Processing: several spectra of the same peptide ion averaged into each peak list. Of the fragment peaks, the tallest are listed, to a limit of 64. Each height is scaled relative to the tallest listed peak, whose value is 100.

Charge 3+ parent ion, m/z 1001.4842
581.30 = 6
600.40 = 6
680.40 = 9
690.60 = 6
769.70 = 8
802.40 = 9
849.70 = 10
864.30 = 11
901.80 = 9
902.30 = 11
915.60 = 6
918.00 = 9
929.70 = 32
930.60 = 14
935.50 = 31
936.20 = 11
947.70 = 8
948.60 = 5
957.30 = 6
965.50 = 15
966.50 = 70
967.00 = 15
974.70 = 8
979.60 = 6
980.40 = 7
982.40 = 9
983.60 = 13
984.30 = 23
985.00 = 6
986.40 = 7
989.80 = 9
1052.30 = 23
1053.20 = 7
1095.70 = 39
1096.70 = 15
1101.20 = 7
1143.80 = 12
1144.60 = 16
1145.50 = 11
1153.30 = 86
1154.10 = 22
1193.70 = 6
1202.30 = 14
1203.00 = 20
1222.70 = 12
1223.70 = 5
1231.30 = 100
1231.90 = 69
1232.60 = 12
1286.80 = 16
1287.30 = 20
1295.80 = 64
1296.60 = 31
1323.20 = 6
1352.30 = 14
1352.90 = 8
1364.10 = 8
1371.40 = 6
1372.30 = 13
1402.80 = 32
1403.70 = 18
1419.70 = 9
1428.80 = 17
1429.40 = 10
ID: VVTIEGVDSNMC(cam)C(cam)GTHVNNLSDLQVIK (high)
PTMs: carbamidomethylation on C12 and carbamidomethylation on C13; Bonds covered: 18 of 26; Protein: Alanyl-tRNA editing protein Aarsd1 (Aarsd1, Q5XI97); Protein's organism: Rattus norvegicus; Residues the ladder does not order: N10-M11, G14-T15, H16-V17, S21-D22, L23-V25
Fragment ions:
581.30  b6-H2O
600.40  y5
680.40  b7-H2O
690.60  y12^2
769.70  y14^2
802.40  y7
849.70  y15^2
864.30  y23^3
915.60  y8
929.70  y16^2
935.50  y25^3
1052.30  y18^2
1095.70  y19^2
1101.20  b20^2
1143.80  y10
1153.30  y20^2
1202.30  b22^2
1203.00  y21^2
1231.30  y22^2
1295.80  y23^2
1352.30  y24^2
1372.30  b25^2
1402.80  y25^2
1419.70  b26-H2O^2
1428.80  b26^2

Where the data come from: Sample: Rattus norvegicus. Fragmentation = CID. MS2 resolution: low (0.5 m/z tolerance).